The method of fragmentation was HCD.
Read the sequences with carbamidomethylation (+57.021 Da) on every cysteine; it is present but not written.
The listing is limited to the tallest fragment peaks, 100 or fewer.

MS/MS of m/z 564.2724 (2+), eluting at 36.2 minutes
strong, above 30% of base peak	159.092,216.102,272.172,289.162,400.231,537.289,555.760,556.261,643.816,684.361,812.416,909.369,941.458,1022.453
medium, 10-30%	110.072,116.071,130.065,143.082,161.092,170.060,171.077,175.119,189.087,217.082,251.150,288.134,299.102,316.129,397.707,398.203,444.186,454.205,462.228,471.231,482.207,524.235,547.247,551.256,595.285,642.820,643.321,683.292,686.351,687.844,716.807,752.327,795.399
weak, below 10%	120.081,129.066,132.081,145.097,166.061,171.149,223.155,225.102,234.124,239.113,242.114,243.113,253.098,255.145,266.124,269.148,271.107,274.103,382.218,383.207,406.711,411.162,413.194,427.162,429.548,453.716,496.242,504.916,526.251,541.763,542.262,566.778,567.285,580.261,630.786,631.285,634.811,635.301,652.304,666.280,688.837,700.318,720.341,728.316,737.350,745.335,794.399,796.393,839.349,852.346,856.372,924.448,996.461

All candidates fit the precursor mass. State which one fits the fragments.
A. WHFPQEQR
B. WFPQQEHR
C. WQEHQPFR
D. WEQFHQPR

The answer is D. Matched b and y ions by option: 4 for A, 4 for B, 5 for C and 14 for D.

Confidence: confident
Peak annotations: 175.119 [y1], 272.172 [y2], 400.231 [y3], 537.289 [y4], 269.148 [y4++], 684.361 [y5], 812.416 [y6], 406.711 [y6++], 941.458 [y7], 471.231 [y7++], 316.129 [b2], 444.186 [b3], 728.316 [b5], 856.372 [b6], 255.145 [y2-NH3], 382.218 [y3-H2O], 383.207 [y3-NH3], 398.203 [y6-NH3++], 462.228 [y7-H2O++], 427.162 [b3-NH3], 839.349 [b6-NH3], 288.134 [a2], 700.318 [a5], 555.760 [precursor-NH3++], 266.124 [internal HQ], 413.194 [internal QFH], 110.072 [immonium H], 120.081 [immonium F], 159.092 [immonium W], 556.261 [precursor-NH3++ 13C]